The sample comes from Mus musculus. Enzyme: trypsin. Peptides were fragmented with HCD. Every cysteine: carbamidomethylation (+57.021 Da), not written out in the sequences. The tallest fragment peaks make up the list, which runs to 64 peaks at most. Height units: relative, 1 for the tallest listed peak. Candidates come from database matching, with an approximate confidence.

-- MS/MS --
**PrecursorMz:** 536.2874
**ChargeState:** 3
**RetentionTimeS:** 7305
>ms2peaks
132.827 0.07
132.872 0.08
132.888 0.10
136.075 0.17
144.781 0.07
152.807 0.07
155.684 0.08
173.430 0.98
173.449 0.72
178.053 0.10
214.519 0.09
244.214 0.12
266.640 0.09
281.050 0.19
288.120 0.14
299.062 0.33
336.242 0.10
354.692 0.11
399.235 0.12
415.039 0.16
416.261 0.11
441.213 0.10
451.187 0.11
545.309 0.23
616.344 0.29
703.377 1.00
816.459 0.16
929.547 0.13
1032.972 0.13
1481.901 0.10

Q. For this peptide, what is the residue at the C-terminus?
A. Arginine, written R.

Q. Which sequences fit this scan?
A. YSEAVQLLSAELQR [0.99]

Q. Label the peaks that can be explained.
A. y(6) 703.38, y(5) 616.34, y(4) 545.31, immonium Y 136.08, y(7) 816.46, int SEA 288.12, y(8) 929.55, y(3)-17 399.24, y(3) 416.26, b(4) 451.19

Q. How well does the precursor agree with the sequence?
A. Calc. m/z 536.2860, error +2.6 ppm.

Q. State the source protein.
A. Intraflagellar transport protein 70B (Ift70b, Q9CY00), residues 27 to 40 (shared; other genes: 2).